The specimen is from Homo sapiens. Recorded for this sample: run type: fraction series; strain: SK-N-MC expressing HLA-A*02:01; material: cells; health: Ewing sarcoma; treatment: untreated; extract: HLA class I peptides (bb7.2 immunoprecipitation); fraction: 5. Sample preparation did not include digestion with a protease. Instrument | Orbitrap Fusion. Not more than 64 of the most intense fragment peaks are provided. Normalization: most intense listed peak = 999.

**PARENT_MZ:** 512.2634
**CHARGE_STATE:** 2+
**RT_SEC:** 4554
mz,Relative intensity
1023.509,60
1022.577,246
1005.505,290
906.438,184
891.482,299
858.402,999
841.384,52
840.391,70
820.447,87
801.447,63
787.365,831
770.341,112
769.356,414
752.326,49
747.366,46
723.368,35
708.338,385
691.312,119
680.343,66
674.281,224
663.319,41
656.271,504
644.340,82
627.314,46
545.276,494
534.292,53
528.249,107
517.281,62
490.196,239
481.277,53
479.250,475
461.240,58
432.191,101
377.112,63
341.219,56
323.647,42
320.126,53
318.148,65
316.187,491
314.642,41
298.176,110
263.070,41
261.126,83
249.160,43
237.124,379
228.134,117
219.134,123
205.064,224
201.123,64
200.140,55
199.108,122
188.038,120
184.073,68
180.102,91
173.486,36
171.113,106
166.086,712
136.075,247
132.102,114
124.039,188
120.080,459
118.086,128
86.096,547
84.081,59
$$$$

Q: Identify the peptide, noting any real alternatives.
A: GM[Oxidation]INIYPTV [secure]

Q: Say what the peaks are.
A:
86.096 immonium L/I
118.086 y1
136.075 immonium Y
201.123 y2-H2O
205.064 b2
219.134 y2
298.176 y3-H2O
316.187 y3
318.148 b3
341.219 int INI
432.191 b4
461.240 y4-H2O
479.250 y4
481.277 b5-CH4SO
517.281 a5
528.249 b5-NH3
545.276 b5
644.340 b6-CH4SO
680.343 a6
691.312 b6-NH3
708.338 b6
801.447 y7-H2O
906.438 b8
Likely co-fragmented peptide: LM[Oxidation]DNPSLAF (2+), giving y1 166.086, y2 237.124, b2 261.126, b4 490.196, y5 534.292, b6 674.281, b7 787.365, b8 858.402